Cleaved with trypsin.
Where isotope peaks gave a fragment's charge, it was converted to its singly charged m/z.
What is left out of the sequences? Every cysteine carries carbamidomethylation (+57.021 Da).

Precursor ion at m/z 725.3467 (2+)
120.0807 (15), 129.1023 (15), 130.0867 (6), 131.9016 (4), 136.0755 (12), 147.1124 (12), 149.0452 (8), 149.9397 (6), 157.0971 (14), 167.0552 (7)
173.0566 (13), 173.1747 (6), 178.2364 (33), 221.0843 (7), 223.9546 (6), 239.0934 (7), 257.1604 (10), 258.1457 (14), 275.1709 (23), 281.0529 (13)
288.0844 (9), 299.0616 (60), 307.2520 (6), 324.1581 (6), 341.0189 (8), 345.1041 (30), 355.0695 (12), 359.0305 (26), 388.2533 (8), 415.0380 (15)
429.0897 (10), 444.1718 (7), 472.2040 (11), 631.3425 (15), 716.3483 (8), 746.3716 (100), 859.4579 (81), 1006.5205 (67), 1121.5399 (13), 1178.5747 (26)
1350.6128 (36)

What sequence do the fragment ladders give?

Taking the precursor at m/z 725.3467 with its charge of 2+, we get a neutral mass of 1448.679 Da.

y series, read from the C-terminus, starting from water plus a proton (19.018):
y1 147.1124: +128.0946 = K
y2 275.1709: +128.0585 = Q
y3 388.2533: +113.0824 = L/I
y5 631.3425: +243.0892 = tentatively D + Q, or E + N, or G + W, order unknown
y6 746.3716: +115.0291 = D
y7 859.4579: +113.0863 = L/I
y8 1006.5205: +147.0626 = F
y9 1121.5399: +115.0194 = D
y10 1178.5747: +57.0348 = G
y12 1350.6128: +172.0381 = tentatively D + G, order unknown
MH+ minus the last y ion: 99.07 = V

b series read N-terminus first; origin at a proton (1.007):
b? 157.0971: +156.0898 = tentatively R, or G + V, order unknown
b? 444.1718: +287.0747 = residues not identified by this step

Across the two ladders, b 157.0971 to the complement of y 1350.6128: 57.02 = G
Across the two ladders, b 157.0971 to the complement of y 1178.5747: 115.02 = D

Reading, N- to C-terminus: VGDGDFLD[243.0892]LQK (unresolved stretches are given as masses). Read L as L or I.

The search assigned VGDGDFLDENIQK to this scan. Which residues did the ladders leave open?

243.0892 Da is EN, whose residues add up to 243.086.
Peptide mass: 1448.678 Da (calculated).

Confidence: 0.99
Explained peaks: 120.0807 [imm F] | 129.1023 [a2] | 130.0867 [y1-NH3] | 147.1124 [y1] | 157.0971 [b2] | 173.0566 [internal GD] | 257.1604 [y2-H2O] | 258.1457 [y2-NH3] | 275.1709 [y2] | 288.0844 [internal DGD] | 345.1041 [internal GDGD] | 388.2533 [y3] | 444.1718 [b5] | 472.2040 [internal LDEN] | 631.3425 [y5] | 716.3483 [precursor-H2O^2] | 746.3716 [y6] | 859.4579 [y7] | 1006.5205 [y8] | 1121.5399 [y9] | 1178.5747 [y10] | 1350.6128 [y12]